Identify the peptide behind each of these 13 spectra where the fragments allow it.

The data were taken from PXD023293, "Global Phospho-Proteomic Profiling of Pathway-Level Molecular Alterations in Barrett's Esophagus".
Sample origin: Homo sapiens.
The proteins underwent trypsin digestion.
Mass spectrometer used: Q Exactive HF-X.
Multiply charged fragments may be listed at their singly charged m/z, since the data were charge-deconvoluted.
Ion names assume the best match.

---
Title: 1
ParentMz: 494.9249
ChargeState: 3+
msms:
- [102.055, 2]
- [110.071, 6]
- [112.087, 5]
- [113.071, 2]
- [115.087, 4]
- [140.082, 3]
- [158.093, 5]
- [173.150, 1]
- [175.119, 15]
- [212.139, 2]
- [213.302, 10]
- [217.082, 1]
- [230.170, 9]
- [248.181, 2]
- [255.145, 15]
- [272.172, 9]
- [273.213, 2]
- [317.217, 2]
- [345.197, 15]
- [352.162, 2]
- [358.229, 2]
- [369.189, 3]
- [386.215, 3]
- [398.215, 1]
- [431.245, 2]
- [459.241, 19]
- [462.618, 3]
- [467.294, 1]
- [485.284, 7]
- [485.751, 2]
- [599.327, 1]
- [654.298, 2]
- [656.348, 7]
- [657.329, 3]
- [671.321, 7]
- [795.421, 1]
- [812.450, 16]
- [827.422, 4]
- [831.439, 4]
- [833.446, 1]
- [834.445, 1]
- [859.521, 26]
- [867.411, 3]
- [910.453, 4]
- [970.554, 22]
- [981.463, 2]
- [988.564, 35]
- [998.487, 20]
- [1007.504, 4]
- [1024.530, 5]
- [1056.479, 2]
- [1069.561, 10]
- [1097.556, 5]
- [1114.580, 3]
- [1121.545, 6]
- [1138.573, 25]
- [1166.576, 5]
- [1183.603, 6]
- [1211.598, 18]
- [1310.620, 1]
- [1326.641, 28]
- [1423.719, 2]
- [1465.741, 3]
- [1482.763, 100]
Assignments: 175.119: y(1) +R, 272.172: y(2) +P, 386.215: y(3) +N, 485.284: y(4) +V, 599.327: y(5) +N, 656.348: y(6) +G, 812.450: y(7) +R, 1024.530: y(9) +PN[Deamidated], 1138.573: y(10) +N, 345.197: b(1) +[TMT6plex]-D, 459.241: b(2) +N, 671.321: b(4) +PN[Deamidated], 827.422: b(5) +R, 998.487: b(7) +GN, 1097.556: b(8) +V, 1211.598: b(9) +N, 158.093: y(1)-NH3, 255.145: y(2)-NH3, 369.189: y(3)-NH3, 795.421: y(7)-NH3, 398.215: y(7)-NH3++, 910.453: y(8)-NH3, 1007.504: y(9)-NH3, 1121.545: y(10)-NH3, 654.298: b(4)-NH3, 867.411: b(6)-NH3, 981.463: b(7)-NH3, 431.245: a(2), 1069.561: a(8), 1183.603: a(9), 1482.763: precursor, 112.087: imm(R-NH3), 230.170: whole tag
Proposed sequence: [TMT6plex]-DNPN[Deamidated]RGNVNPR
Estimated confidence: 99%
Calculated mass: 1481.7538 Da; Observed mass: 1481.753 Da

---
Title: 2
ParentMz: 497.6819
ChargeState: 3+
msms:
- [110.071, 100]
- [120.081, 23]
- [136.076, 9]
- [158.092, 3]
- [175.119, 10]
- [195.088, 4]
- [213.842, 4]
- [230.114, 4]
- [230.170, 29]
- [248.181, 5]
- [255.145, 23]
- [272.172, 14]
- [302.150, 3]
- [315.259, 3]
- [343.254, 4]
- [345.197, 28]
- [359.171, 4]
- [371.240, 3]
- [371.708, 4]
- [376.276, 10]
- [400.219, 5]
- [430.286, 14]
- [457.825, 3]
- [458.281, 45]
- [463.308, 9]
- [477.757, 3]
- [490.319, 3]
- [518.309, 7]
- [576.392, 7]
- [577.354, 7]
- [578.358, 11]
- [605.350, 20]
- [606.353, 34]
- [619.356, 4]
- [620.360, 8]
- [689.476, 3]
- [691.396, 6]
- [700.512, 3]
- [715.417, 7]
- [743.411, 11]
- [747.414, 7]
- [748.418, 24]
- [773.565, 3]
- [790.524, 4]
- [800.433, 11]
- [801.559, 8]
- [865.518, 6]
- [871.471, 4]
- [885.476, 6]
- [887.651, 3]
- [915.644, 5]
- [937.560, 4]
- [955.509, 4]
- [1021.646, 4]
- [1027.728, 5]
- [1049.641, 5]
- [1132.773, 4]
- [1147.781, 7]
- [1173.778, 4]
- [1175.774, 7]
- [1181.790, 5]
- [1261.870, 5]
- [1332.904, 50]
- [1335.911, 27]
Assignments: 376.276: y(1) +K[TMT6plex], 463.308: y(2) +S, 576.392: y(3) +L, 689.476: y(4) +L, 790.524: y(5) +T, 1147.781: y(6) +K[TMT6plex], 343.254: b(1) +[TMT6plex]-L, 700.512: b(2) +K[TMT6plex], 801.559: b(3) +T, 457.825: b(4)++ +L, 1027.728: b(5) +L, 315.259: a(1), 773.565: a(3), 230.170: whole tag
Proposed sequence: [TMT6plex]-LK[TMT6plex]TLLSK[TMT6plex] picked at isotope +1
Estimated confidence: 80%
Alternative assignments: [TMT6plex]-IK[TMT6plex]TLLSK[TMT6plex] picked at isotope +1 (10%)
These differ only by I and L, which have the same mass.
Observed mass: 1490.024 Da (M+1 peak)

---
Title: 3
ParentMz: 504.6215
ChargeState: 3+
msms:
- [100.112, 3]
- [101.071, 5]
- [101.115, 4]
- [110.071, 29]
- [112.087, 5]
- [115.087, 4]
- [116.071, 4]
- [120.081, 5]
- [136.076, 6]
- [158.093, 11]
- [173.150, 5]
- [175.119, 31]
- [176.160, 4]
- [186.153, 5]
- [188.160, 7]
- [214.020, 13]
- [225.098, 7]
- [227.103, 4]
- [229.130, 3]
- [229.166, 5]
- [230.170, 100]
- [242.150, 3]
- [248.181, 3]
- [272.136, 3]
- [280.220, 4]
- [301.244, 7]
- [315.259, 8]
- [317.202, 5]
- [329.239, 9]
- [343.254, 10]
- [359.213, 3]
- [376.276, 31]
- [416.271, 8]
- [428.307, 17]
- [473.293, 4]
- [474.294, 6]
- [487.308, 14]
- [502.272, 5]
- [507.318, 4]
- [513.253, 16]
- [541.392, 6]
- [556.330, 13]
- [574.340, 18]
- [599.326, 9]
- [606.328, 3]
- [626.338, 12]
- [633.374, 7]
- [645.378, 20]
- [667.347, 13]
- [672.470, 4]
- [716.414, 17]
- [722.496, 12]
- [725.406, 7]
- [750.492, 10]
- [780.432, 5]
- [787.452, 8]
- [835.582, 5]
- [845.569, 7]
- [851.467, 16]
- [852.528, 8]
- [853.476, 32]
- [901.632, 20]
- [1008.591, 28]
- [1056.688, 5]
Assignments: 175.119: y(1) +R, 513.253: y(4) +SHN, 626.338: y(5) +L, 725.406: y(6) +V, 317.202: b(1) +[TMT6plex]-S, 416.271: b(2) +V, 487.308: b(3) +A, 574.340: b(4) +S, 645.378: b(5) +A, 716.414: b(6) +A, 787.452: b(7) +A, 158.093: y(1)-NH3, 272.136: y(2)-NH3, 556.330: b(4)-H2O, 242.150: internal AAV, 110.071: imm(H), 112.087: imm(R-NH3), 230.170: whole tag
Proposed sequence: [TMT6plex]-SVASAAAVLSHNR
Estimated confidence: 99%
Calculated mass: 1510.8419 Da; Observed mass: 1510.843 Da

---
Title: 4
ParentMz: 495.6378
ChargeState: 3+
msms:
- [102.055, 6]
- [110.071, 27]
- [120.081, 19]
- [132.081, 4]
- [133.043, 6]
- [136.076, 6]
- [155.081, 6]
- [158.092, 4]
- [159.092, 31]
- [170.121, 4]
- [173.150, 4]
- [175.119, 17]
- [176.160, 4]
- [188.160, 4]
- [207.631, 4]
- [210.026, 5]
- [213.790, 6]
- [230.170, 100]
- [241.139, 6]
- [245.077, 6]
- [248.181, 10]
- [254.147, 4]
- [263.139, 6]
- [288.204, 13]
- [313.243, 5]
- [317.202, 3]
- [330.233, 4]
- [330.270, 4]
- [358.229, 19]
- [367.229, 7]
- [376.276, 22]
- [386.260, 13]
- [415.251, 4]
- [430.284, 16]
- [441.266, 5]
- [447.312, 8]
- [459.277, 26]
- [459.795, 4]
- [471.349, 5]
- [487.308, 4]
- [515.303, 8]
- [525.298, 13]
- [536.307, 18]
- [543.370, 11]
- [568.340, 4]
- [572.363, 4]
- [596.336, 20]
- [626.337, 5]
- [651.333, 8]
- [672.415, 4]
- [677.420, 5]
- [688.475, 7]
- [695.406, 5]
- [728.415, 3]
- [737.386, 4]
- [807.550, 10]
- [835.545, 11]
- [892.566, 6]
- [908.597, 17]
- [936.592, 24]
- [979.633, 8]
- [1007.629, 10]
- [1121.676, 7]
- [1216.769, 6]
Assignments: 263.139: y(2) +PF, 677.420: y(4) +K[TMT6plex]G, 367.229: b(1) +[TMT6plex]-H, 525.298: b(3) +TG, 596.336: b(4) +A, 695.406: b(5) +V, 254.147: b(3)-H2O++, 568.340: a(4), 110.071: imm(H), 120.081: imm(F), 230.170: whole tag
Proposed sequence: [TMT6plex]-HTGAVLK[TMT6plex]GPF
Estimated confidence: 80%
Observed mass: 1483.892 Da

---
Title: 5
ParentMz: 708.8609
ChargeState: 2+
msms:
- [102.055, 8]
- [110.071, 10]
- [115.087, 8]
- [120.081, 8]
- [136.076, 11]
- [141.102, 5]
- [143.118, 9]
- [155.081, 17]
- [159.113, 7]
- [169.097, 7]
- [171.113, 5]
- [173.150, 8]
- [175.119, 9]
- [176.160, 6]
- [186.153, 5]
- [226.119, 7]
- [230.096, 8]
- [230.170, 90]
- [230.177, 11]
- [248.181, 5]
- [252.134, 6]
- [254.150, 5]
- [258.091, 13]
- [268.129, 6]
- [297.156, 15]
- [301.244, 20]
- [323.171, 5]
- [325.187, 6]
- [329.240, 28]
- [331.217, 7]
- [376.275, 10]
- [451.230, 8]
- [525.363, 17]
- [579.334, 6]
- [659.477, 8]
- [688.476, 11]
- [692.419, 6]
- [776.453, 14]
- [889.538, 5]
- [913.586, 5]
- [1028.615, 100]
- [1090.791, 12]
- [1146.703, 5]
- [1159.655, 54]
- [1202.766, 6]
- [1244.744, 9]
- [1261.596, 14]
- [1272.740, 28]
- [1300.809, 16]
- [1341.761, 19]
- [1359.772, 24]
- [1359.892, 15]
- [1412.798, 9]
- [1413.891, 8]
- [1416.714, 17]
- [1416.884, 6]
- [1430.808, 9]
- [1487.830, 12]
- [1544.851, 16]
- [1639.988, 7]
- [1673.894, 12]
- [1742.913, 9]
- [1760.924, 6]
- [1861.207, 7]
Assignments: 175.119: y(1) +R, 331.217: b(1) +[TMT6plex]-T, 579.334: b(3) +FT, 692.419: b(4) +I, 1416.714: precursor, 102.055: imm(E), 120.081: imm(F), 230.170: whole tag
Proposed sequence: [TMT6plex]-TFTIFENC[Carbamidomethyl]R
Estimated confidence: 55%
Observed mass: 1415.707 Da

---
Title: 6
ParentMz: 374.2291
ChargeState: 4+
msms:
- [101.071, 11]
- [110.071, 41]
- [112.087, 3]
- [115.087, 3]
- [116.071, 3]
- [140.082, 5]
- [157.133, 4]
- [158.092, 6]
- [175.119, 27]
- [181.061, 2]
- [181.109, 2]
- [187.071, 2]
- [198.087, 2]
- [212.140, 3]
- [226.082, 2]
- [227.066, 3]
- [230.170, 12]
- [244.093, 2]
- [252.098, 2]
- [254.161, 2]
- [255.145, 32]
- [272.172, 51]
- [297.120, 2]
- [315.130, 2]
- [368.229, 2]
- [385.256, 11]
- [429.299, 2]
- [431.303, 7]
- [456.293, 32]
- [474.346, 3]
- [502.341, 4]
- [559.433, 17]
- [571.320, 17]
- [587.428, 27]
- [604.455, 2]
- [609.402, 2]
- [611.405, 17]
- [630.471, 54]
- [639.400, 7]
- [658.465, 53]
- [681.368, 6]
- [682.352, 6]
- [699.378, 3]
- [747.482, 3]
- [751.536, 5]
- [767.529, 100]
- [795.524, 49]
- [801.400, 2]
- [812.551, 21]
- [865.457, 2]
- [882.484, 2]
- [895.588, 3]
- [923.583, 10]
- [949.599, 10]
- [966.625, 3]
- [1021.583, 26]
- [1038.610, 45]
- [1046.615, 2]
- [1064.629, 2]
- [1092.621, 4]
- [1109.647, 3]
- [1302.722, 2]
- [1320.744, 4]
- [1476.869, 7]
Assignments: 175.119: y(1) +R, 272.172: y(2) +P, 385.256: y(3) +L, 456.293: y(4) +A, 571.320: y(5) +D, 699.378: y(6) +Q, 587.428: b(1) +[TMT6plex]-K[TMT6plex], 658.465: b(2) +A, 795.524: b(3) +H, 923.583: b(4) +Q, 1038.610: b(5) +D, 1109.647: b(6) +A, 158.092: y(1)-NH3, 254.161: y(2)-H2O, 255.145: y(2)-NH3, 368.229: y(3)-NH3, 681.368: y(6)-H2O, 682.352: y(6)-NH3, 1021.583: b(5)-NH3, 1092.621: b(6)-NH3, 559.433: a(1), 630.471: a(2), 767.529: a(3), 895.588: a(4), 187.071: internal DA, 244.093: internal QD, 315.130: internal QDA, 101.071: imm(Q), 110.071: imm(H), 112.087: imm(R-NH3), 230.170: whole tag
Proposed sequence: [TMT6plex]-K[TMT6plex]AHQDALPR
Estimated confidence: 99%
Calculated mass: 1492.8880 Da; Observed mass: 1492.887 Da

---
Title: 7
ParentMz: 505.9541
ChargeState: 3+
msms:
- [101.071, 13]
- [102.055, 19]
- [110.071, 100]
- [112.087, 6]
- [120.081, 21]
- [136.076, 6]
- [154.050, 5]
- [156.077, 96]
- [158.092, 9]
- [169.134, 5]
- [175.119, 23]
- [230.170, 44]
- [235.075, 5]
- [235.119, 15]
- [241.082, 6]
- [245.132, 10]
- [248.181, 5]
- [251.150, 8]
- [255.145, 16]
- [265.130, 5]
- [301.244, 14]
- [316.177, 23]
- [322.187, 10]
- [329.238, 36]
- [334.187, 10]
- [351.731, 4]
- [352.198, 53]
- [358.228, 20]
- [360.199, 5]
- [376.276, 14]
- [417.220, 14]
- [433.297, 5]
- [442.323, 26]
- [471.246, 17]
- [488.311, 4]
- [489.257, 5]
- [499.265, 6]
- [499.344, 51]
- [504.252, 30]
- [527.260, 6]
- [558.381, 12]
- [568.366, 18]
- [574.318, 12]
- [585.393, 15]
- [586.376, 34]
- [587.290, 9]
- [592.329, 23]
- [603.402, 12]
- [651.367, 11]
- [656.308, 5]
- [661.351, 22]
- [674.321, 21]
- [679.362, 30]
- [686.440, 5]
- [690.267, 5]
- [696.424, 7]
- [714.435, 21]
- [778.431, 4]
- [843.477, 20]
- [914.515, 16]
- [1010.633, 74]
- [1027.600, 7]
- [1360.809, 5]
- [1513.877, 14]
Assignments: 156.077: y(1) +H, 255.145: y(2) +V, 352.198: y(3) +P, 489.257: y(4) +H, 245.132: y(4)++, 329.238: b(1) +[TMT6plex]-V, 442.323: b(2) +L, 499.344: b(3) +G, 586.376: b(4) +S, 714.435: b(5) +Q, 843.477: b(6) +E, 914.515: b(7) +A, 1027.600: b(8) +L, 334.187: y(3)-H2O, 471.246: y(4)-H2O, 568.366: b(4)-H2O, 696.424: b(5)-H2O, 574.318: b(9)-NH3++, 301.244: a(1), 558.381: a(4), 686.440: a(5), 235.119: internal HP, 251.150: internal LH, 322.187: internal ALH, 101.071: imm(Q), 102.055: imm(E), 110.071: imm(H), 230.170: whole tag
Proposed sequence: [TMT6plex]-VLGSQEALHPVH
Estimated confidence: 99%
Calculated mass: 1514.8408 Da; Observed mass: 1514.840 Da

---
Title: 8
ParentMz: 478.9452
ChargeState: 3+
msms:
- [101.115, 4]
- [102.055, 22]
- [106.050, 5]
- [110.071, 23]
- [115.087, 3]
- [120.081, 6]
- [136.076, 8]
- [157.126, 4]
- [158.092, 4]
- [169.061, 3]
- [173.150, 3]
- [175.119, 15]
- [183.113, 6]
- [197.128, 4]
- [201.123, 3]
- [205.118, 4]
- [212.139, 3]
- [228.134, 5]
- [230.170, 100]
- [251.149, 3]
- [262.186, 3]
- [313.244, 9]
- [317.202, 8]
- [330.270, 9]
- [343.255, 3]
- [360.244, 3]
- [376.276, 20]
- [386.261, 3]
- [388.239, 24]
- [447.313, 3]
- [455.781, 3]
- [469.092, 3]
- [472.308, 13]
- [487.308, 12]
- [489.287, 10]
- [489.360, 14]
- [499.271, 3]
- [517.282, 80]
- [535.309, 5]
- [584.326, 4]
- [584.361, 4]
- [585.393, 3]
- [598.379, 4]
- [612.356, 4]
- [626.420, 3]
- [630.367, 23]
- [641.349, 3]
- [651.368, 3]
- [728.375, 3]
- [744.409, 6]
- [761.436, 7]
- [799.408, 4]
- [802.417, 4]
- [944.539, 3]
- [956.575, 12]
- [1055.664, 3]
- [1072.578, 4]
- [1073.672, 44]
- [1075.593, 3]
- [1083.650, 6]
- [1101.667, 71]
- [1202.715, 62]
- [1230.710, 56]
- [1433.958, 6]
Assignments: 106.050: y(1) +S, 205.118: y(2) +V, 317.202: b(1) +[TMT6plex]-S, 388.239: b(2) +A, 517.282: b(3) +E, 630.367: b(4) +L, 744.409: b(5) +N, 1101.667: b(6) +K[TMT6plex], 1230.710: b(7) +E, 499.271: b(3)-H2O, 612.356: b(4)-H2O, 1083.650: b(6)-H2O, 360.244: a(2), 489.287: a(3), 1073.672: a(6), 1202.715: a(7), 585.393: internal LNK[TMT6plex], 102.055: imm(E), 230.170: whole tag
Proposed sequence: [TMT6plex]-SAELNK[TMT6plex]EVS
Estimated confidence: 99%
Calculated mass: 1433.8132 Da; Observed mass: 1433.814 Da

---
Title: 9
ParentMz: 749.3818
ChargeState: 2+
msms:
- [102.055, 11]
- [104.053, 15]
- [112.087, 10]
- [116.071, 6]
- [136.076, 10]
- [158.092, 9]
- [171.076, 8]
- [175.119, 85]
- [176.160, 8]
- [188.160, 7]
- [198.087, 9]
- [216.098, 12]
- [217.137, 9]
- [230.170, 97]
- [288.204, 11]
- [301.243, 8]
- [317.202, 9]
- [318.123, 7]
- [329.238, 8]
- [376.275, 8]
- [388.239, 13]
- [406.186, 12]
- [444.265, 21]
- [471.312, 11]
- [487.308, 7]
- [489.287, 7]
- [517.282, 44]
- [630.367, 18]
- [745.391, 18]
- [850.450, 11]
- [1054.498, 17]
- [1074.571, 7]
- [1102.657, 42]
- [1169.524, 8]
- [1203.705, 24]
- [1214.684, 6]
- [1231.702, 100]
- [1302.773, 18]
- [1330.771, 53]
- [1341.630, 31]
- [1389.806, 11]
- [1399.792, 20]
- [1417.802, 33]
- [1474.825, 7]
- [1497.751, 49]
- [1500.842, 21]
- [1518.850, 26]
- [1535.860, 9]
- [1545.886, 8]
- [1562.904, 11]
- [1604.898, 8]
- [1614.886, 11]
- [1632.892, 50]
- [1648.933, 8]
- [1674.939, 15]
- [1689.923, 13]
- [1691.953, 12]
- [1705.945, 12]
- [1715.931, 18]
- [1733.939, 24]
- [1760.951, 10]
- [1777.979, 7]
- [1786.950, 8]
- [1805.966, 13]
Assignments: 175.119: y(1) +R, 406.186: y(3) +AC[Carbamidomethyl], 1054.498: y(9), 1169.524: y(10) +D, 329.238: b(1) +[TMT6plex]-V, 444.265: b(2) +D, 850.450: b(6), 158.092: y(1)-NH3, 318.123: y(2)-NH3, 1074.571: b(8)-H2O, 301.243: a(1), 1497.751: precursor, 102.055: imm(E), 112.087: imm(R-NH3), 136.076: imm(Y), 230.170: whole tag
Proposed sequence: [TMT6plex]-VDVGSYLEAC[Carbamidomethyl]R
Estimated confidence: 99%
Calculated mass: 1496.7496 Da; Observed mass: 1496.749 Da

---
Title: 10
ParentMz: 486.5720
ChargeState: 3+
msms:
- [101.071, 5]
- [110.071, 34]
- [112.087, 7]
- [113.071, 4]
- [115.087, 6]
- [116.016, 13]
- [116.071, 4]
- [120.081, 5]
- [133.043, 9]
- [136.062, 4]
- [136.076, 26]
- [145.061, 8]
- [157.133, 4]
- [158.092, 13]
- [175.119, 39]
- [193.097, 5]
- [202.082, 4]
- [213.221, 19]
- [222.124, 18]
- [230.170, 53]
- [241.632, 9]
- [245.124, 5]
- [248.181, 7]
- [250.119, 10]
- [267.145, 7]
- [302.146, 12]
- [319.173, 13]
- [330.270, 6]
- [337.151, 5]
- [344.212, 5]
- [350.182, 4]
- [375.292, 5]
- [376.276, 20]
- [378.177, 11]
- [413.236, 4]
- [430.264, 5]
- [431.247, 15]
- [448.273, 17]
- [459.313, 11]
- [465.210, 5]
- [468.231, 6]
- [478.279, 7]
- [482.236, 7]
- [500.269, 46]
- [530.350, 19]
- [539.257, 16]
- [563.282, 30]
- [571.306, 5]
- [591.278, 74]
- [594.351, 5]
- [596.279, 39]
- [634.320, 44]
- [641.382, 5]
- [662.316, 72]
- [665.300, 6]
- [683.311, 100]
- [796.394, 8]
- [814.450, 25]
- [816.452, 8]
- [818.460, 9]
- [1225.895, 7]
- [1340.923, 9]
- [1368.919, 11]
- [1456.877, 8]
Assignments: 175.119: y(1) +R, 319.173: y(3) +GS, 482.236: y(4) +Y, 539.257: y(5) +G, 596.279: y(6) +G, 683.311: y(7) +S, 796.394: y(8) +I, 344.212: b(2) +[TMT6plex]-GG, 431.247: b(3) +S, 591.278: b(4) +C[Carbamidomethyl], 662.316: b(5) +A, 158.092: y(1)-NH3, 245.124: y(2)-NH3, 302.146: y(3)-NH3, 465.210: y(4)-NH3, 665.300: y(7)-H2O, 413.236: b(3)-H2O, 563.282: a(4), 634.320: a(5), 145.061: internal GS, 202.082: internal SGG, 112.087: imm(R-NH3), 133.043: imm(C(cam)), 136.076: imm(Y), 230.170: whole tag
Proposed sequence: [TMT6plex]-GGSC[Carbamidomethyl]AISGGYGSR
Estimated confidence: 99%
Calculated mass: 1456.6932 Da; Observed mass: 1456.694 Da

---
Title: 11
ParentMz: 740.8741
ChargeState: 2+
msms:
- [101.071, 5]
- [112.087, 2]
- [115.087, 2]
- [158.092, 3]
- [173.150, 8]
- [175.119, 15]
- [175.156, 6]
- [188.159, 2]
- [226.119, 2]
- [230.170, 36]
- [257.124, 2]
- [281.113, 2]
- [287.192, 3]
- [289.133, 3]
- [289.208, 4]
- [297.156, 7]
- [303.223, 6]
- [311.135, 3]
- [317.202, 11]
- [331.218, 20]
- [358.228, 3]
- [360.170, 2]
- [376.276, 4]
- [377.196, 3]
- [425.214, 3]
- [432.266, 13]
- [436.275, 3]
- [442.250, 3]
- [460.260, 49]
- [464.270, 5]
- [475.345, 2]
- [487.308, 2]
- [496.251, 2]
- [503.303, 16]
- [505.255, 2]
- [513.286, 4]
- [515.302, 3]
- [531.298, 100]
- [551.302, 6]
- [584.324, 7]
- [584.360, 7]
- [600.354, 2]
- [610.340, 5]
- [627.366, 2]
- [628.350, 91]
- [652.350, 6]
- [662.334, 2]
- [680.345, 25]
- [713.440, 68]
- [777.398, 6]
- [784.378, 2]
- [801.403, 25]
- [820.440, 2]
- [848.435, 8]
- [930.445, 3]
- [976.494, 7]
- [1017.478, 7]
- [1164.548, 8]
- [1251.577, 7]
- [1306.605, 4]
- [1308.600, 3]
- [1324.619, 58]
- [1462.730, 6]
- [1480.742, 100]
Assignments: 175.119: y(1) +R, 377.196: y(3) +AM, 505.255: y(4) +Q, 801.403: y(7) +PAQ, 930.445: y(8) +E, 1017.478: y(9) +S, 1164.548: y(10) +F, 317.202: b(1) +[TMT6plex]-S, 464.270: b(2) +F, 551.302: b(3) +S, 680.345: b(4) +E, 777.398: b(5) +P, 848.435: b(6) +A, 976.494: b(7) +Q, 158.092: y(1)-NH3, 289.133: y(2)-NH3, 360.170: y(3)-NH3, 784.378: y(7)-NH3, 662.334: b(4)-H2O, 289.208: a(1), 436.275: a(2), 652.350: a(4), 820.440: a(6), 1480.742: precursor, 101.071: imm(Q), 112.087: imm(R-NH3), 230.170: whole tag
Proposed sequence: [TMT6plex]-SFSEPAQQAMR
Estimated confidence: 99%
Calculated mass: 1479.7343 Da; Observed mass: 1479.734 Da

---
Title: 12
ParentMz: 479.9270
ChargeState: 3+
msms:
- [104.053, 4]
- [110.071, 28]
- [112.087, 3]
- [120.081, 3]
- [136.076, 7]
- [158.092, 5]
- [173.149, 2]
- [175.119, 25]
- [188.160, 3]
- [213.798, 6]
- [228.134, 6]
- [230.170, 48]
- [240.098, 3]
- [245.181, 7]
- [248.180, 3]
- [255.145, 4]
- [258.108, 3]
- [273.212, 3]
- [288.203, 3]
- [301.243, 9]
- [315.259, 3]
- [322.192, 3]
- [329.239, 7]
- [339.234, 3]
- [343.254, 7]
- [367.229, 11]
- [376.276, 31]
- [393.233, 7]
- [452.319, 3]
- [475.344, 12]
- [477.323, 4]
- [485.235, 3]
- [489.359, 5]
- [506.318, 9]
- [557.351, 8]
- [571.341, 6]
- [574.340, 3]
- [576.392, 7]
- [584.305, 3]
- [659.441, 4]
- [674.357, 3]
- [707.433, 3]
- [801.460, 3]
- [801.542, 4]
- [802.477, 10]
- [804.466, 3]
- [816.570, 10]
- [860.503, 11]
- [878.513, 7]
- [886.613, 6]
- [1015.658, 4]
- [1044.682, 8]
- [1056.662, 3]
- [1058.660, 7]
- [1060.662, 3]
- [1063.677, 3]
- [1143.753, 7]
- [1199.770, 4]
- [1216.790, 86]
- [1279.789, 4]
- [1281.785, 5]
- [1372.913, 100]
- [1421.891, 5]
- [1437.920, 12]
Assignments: 376.276: y(1) +K[TMT6plex], 475.344: y(2) +V, 576.392: y(3) +T, 707.433: y(4) +M, 228.134: b(2) +VQ, 485.235: b(4) +EQ, 584.305: b(5) +V, 104.053: imm(M), 230.170: whole tag
Proposed sequence: VQEQVM[Oxidation]MTVK[TMT6plex]
Estimated confidence: 85%
Alternative assignments: VQEQVMM[Oxidation]TVK[TMT6plex] (5%)
The fragments leave the site open.
Calculated mass: 1436.7570 Da; Observed mass: 1436.759 Da

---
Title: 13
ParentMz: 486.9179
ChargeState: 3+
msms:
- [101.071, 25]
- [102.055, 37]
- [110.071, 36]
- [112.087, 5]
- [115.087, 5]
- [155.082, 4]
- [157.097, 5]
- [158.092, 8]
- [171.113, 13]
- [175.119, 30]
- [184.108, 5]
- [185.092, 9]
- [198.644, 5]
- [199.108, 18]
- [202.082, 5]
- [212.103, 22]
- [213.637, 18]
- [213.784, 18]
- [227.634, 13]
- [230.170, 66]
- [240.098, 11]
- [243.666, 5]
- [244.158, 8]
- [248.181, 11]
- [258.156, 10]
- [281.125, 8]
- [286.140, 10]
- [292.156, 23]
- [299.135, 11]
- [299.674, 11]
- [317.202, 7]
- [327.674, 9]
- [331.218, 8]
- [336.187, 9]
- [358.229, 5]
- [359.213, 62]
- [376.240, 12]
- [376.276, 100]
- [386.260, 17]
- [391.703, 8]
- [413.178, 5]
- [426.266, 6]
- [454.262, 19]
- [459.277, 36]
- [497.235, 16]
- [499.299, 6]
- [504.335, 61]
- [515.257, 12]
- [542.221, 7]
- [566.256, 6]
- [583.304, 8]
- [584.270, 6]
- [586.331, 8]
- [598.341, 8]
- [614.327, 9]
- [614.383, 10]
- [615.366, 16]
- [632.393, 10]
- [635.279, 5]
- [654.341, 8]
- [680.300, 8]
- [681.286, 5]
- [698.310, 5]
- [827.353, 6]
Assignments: 376.276: y(1) +K[TMT6plex], 504.335: y(2) +Q, 632.393: y(3) +Q, 199.108: b(2) +TP, 286.140: b(3) +S, 497.235: b(5) +PN, 584.270: b(6) +S, 698.310: b(7) +N, 827.353: b(8) +E, 244.158: y(2)-NH3++, 614.383: y(3)-H2O, 615.366: y(3)-NH3, 566.256: b(6)-H2O, 680.300: b(7)-H2O, 681.286: b(7)-NH3, 171.113: a(2), 281.125: internal SPN-H2O, 299.135: internal SPN, 413.178: internal PNSN, 542.221: internal PNSNE, 101.071: imm(Q), 102.055: imm(E), 230.170: whole tag
Proposed sequence: TPSPNSNEQQK[TMT6plex]
Estimated confidence: 99%
Calculated mass: 1457.7313 Da; Observed mass: 1457.732 Da